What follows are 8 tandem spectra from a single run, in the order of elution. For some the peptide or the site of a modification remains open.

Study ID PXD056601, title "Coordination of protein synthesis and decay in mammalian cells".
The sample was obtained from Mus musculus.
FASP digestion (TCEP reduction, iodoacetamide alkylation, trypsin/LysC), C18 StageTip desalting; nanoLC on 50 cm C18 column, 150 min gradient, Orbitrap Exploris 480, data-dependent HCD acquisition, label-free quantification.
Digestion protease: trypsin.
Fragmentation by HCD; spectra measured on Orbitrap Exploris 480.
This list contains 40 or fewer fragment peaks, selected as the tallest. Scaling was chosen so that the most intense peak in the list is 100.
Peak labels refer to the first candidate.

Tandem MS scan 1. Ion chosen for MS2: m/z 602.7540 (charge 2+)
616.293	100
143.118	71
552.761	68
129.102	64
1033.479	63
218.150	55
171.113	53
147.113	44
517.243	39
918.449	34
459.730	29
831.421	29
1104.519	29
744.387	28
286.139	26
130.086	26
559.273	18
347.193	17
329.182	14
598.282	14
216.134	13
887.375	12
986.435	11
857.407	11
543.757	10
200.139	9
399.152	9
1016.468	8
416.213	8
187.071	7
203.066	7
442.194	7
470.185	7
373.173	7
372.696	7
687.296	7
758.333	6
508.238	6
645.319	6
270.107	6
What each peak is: no assignments
Proposed peptide: unassigned
A peptide near this m/z would explain some peaks: VADSSKGPDEAK [z=2] - y1 147.113, b2 171.113, y2 218.150, b3 286.139, y3 347.193, b4 373.173, y5 559.273, y6 616.293, b7 645.319, y7 744.387, y8 831.421, y9 918.449, y10 1033.479, y11 1104.519

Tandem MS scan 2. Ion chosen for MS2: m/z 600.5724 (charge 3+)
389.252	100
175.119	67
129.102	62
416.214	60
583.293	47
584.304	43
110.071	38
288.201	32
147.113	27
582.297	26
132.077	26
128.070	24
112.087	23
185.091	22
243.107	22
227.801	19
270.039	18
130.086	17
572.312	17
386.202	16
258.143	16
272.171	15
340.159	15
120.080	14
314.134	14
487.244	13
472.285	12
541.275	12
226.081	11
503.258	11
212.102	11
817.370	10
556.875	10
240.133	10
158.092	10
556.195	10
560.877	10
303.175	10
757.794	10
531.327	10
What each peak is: no assignments
Proposed peptide: unidentified

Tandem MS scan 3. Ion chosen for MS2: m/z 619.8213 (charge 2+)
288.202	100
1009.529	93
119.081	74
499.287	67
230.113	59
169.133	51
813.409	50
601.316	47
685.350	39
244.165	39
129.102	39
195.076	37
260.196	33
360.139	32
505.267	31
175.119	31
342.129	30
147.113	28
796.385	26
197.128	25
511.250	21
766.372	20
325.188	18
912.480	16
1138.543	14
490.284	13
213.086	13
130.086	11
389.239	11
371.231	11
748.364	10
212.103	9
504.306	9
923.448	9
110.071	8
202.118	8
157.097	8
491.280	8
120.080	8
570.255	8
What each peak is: no assignments
Proposed peptide: unidentified

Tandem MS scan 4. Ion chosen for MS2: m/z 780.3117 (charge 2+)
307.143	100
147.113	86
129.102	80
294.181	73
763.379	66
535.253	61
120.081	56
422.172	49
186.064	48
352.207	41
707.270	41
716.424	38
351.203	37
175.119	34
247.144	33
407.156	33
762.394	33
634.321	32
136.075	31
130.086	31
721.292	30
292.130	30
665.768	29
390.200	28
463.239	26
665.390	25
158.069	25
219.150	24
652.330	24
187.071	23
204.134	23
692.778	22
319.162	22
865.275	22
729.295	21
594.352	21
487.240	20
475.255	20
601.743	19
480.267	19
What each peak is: no assignments
Proposed peptide: not identified

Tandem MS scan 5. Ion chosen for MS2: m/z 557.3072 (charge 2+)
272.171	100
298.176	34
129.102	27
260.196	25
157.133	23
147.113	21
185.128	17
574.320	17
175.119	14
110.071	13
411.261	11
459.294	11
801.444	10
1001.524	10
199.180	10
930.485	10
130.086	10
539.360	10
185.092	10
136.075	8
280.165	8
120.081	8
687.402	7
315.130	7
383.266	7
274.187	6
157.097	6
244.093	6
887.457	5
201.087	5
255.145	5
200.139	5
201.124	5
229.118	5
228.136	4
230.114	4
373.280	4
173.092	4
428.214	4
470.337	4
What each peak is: no assignments
Proposed peptide: unassigned

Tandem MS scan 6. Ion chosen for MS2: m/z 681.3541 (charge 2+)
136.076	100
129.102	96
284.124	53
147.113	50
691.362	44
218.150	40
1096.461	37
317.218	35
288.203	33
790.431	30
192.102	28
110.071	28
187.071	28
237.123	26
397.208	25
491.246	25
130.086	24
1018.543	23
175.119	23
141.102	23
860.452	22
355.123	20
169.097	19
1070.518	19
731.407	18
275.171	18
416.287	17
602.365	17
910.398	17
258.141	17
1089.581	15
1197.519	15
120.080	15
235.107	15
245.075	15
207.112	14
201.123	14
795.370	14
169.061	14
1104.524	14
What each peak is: no assignments
Proposed peptide: none found

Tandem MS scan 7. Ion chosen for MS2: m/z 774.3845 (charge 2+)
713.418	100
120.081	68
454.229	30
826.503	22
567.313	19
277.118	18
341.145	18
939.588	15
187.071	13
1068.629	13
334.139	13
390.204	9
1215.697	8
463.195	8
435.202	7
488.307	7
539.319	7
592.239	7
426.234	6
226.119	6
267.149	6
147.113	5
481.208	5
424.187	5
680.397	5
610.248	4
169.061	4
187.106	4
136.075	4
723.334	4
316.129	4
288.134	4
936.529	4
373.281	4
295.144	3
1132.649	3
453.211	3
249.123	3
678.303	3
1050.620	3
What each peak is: no assignments
Proposed peptide: no reliable match
A peptide near this m/z would explain some peaks: EGFFELIPQDLIK [z=2] - y1 147.113, b2 187.071, b3 334.139, y3 373.281, b4 481.208, y4 488.307, b5 610.248, y6 713.418, b6 723.334, y7 826.503, y8 939.588, y9 1068.629, y10 1215.697

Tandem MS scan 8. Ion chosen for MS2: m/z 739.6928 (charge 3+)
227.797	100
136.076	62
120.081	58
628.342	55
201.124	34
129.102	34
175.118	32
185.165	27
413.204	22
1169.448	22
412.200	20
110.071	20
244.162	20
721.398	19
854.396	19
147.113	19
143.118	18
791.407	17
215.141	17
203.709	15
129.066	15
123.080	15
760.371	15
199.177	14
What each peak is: no assignments
Proposed peptide: unassigned